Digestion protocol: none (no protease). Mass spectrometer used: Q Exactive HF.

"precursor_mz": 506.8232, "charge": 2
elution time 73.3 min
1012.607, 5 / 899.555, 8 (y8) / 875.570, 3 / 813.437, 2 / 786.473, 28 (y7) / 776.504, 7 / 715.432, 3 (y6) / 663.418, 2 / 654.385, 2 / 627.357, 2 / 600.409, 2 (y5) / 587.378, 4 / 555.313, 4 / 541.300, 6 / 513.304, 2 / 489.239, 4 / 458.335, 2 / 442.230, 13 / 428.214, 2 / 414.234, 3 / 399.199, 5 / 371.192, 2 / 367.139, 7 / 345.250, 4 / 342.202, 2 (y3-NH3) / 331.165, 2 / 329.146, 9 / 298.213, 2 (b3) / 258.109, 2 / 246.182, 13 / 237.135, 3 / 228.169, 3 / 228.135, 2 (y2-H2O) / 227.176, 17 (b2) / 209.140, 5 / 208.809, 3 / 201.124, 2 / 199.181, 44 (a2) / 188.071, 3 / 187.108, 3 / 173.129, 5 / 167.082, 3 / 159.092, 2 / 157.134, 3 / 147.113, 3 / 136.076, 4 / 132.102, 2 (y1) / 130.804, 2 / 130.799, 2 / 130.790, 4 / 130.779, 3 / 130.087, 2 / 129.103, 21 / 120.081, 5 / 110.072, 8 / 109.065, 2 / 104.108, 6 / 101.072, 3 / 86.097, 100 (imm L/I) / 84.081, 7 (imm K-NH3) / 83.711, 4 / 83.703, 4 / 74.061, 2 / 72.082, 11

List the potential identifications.
LIADLKLNL (99%)

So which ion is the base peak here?
m/z 86.097 is imm L/I: the immonium ion of leucine or isoleucine.

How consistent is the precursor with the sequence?
The deviation from the calculated m/z of 506.8237 is -1.0 ppm.

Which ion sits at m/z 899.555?
m/z 899.555 is y8: the last 8 residues (IADLKLNL), charge 1+.